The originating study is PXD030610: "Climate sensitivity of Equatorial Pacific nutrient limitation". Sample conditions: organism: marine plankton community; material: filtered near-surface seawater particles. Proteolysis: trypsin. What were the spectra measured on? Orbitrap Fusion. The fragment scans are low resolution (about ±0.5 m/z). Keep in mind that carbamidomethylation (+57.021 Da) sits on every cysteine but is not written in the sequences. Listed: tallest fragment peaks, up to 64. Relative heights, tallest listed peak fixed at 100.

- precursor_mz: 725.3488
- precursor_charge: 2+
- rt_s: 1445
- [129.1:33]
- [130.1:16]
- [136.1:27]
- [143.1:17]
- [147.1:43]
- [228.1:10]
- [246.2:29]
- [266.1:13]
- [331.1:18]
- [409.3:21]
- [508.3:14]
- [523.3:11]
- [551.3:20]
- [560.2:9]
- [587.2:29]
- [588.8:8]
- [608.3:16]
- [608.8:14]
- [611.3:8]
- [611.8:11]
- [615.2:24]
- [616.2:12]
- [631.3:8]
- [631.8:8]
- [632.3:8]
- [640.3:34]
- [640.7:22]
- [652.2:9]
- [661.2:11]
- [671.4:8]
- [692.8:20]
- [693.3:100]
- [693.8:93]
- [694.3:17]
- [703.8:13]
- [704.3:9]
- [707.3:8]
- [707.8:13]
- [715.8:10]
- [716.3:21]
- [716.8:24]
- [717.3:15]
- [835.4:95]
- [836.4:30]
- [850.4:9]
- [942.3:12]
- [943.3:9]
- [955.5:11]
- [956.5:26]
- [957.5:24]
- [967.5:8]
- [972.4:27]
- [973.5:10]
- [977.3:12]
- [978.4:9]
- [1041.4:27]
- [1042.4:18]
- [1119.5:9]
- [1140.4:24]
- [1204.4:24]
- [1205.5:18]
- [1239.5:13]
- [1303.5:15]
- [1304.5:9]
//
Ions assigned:
y1-H2O: 129.1
Imm-Y: 136.1
a2: 143.1
y1: 147.1
y2-H2O: 228.1
y2: 246.2
b3: 331.1
y3: 409.3
y4: 508.3
y9^2: 560.2
a5: 587.2
b5: 615.2
b5 isotope: 616.2
y10^2: 640.3
prec-H2O^2: 716.3
y7: 835.4
y7 isotope: 836.4
b8: 942.3
y8: 972.4
y8 isotope: 973.5
b9: 1041.4
b9 isotope: 1042.4
y9: 1119.5
b10: 1204.4
b10 isotope: 1205.5
b11: 1303.5
b11 isotope: 1304.5
Likeliest peptide: GICM[Oxidation]HPTEVYVK
Certainty: 99%
Elemental formula: C63H100N16O19S2
Cleavages seen: 8 of 11
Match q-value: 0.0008
Precursor neutral mass: 1448.683 Da
Residues the ladder does not order: G1-I2, P6-E8